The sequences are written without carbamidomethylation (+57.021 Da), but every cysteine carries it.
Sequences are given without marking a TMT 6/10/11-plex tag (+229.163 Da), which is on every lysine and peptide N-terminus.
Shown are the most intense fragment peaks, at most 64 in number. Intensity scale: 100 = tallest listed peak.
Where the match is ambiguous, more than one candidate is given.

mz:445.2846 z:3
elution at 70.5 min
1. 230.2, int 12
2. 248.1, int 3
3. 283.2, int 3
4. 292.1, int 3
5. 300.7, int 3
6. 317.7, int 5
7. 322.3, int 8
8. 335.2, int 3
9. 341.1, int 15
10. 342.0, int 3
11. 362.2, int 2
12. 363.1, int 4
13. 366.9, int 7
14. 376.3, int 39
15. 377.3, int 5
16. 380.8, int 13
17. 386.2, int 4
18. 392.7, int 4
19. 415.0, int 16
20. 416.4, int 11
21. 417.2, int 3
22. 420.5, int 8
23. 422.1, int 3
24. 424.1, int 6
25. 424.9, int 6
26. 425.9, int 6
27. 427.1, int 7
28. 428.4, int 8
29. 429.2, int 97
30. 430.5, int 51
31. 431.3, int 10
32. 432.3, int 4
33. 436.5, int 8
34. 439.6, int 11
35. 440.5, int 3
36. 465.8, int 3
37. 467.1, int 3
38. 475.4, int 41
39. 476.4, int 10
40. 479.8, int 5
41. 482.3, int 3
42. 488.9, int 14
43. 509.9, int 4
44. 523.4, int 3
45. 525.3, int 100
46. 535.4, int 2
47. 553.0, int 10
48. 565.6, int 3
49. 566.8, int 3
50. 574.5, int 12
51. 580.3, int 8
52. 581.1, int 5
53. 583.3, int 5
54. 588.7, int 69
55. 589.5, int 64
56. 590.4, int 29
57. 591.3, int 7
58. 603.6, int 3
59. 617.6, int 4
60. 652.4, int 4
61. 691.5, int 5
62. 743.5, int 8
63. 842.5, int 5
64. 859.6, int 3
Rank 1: RITCVVK [high]
Formula: C53[13C]8H110N14[15N]2O14S
Precursor mass error: +0.2 ppm
Intensity explained: 23%
Bonds covered: 4 of 6
Order not fixed by the main ion series: I2-C4
Explained peaks: {"376.3": "y1", "475.4": "y2", "574.5": "y3", "386.2": "b1", "380.8": "b4^2", "859.6": "b5", "430.5": "b5^2", "439.6": "p-18^3", "377.3": "y1 iso1", "476.4": "y2 iso1"}

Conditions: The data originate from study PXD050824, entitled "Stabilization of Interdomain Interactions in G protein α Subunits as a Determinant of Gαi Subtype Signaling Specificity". Taxonomy: Homo sapiens. The digest was prepared with trypsin. The peptide ions were fragmented by CID; the mass spectrometer was Orbitrap Fusion. Fragment tolerance: 0.5 m/z.